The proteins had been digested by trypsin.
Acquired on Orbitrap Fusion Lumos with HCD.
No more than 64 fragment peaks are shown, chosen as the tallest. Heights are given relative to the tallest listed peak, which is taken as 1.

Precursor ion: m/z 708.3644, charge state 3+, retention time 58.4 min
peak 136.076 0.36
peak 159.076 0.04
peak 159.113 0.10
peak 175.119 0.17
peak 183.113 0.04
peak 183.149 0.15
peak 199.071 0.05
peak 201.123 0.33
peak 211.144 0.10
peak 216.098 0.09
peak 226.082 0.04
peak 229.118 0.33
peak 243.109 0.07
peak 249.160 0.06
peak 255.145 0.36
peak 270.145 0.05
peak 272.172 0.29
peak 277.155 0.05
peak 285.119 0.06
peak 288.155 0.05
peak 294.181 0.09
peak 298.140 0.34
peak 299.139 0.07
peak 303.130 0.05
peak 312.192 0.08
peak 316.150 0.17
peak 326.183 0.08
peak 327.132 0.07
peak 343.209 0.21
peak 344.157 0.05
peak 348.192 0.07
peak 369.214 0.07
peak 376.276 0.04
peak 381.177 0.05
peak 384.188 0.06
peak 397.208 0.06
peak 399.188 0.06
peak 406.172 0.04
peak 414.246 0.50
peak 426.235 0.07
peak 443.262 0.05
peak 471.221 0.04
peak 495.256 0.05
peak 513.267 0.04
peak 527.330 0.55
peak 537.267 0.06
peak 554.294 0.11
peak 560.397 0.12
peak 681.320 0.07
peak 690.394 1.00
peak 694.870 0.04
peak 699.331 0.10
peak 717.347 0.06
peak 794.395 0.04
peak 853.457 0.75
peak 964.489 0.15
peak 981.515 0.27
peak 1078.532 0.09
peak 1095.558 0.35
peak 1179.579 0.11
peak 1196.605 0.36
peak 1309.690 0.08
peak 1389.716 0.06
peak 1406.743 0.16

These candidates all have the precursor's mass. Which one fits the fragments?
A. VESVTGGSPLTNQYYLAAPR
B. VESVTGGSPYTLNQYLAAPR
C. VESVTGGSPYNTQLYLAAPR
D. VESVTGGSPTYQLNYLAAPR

Answer: A (VESVTGGSPLTNQYYLAAPR). The number of matched b and y ions is 15 for A, 11 for B, 11 for C and 11 for D.

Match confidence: confident, 99%
Fragment assignments:
690.394 → y6
853.457 → y7
527.330 → y5
414.246 → y4
255.145 → y2-NH3
136.076 → Y immonium
1196.605 → y10
1095.558 → y9
298.140 → b3-H2O
229.118 → b2
201.123 → a2
272.172 → y2
981.515 → y8
343.209 → y3
175.119 → y1
316.150 → b3
1406.743 → y12
183.149 → internal-PL-CO
964.489 → y8-NH3
554.294 → internal-PLTNQ
1179.579 → y10-NH3
699.331 → b8-H2O
211.144 → internal-PL
294.181 → internal-PLT-H2O
1078.532 → y9-NH3
216.098 → internal-TN
1309.690 → y11
312.192 → internal-PLT
326.183 → y3-NH3
327.132 → internal-YY
426.235 → internal-PLTN
243.109 → internal-NQ
348.192 → internal-YLA
299.139 → internal-YY-CO
397.208 → b4-H2O
717.347 → b8
249.160 → internal-YL-CO
1389.716 → y12-NH3
277.155 → internal-YL
303.130 → internal-TGGS
288.155 → a3
344.157 → internal-TNQ
406.172 → internal-NQY
694.870 → y12-H2O^2
159.076 → internal-TG